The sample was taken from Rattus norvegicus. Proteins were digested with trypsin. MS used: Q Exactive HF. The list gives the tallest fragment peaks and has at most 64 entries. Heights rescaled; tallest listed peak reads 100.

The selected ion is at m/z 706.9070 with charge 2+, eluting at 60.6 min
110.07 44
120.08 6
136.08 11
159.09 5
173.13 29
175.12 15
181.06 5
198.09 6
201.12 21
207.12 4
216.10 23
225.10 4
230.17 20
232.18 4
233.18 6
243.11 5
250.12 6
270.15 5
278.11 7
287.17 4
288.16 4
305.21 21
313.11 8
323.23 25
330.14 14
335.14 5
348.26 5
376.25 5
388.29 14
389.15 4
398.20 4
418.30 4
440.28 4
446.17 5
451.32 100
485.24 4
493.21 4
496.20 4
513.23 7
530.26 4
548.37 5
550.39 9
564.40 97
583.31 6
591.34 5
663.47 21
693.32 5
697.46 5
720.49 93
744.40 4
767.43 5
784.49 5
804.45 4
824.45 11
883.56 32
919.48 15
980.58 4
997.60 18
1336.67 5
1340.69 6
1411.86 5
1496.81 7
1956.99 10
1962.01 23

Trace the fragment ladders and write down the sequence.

The precursor is at m/z 706.9070, its charge is 2+, and its neutral mass is 1411.799 Da.

y ladder, starting at 19.018 for water plus a proton, read from the C-terminus:
y1 451.32: +432.30 = K(+304.21)
y2 564.40: +113.08 = L/I
y3 663.47: +99.07 = V
y4 720.49: +57.02 = G
y5 883.56: +163.07 = Y
y6 997.60: +114.04 = N
Step from the last y ion to MH+: 415.21 = unidentified residues

Reading from the N-terminal end, the b series starts at a proton (1.007):
b2 201.12: +200.11 = a gap that fits L/I + S, or T + V (order open)
b3 288.16: +87.04 = S
b5 530.26: +242.10 = a gap that fits N + Q (order open)
b6 693.32: +163.06 = Y

Across the two ladders, b 288.16 to the complement of y 997.60: 128.05 = Q

That gives [gap 200.11]SQNYGVLK(+304.21); these steps do not settle the rest. Each L may be isoleucine.

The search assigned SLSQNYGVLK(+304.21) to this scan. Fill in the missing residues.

200.11 = SL (calculated 200.116)
Whole peptide: calculated 1411.800 Da, measured 1411.799.

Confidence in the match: 99%
Explained peaks: 451.32 -> y1, 564.40 -> y2, 720.49 -> y4, 883.56 -> y5, 173.13 -> a2, 216.10 -> internal SQ, 201.12 -> b2, 663.47 -> y3, 305.21 -> cleaved tag, 997.60 -> y6, 330.14 -> internal SQN, 136.08 -> imm Y, 513.23 -> b5-17, 278.11 -> internal NY, 250.12 -> internal NY-28, 198.09 -> internal SQ-18, 270.15 -> b3-18, 335.14 -> internal NYG, 243.11 -> internal QN, 693.32 -> b6, 398.20 -> b4-18, 530.26 -> b5, 980.58 -> y6-17, 288.16 -> b3, 493.21 -> internal SQNY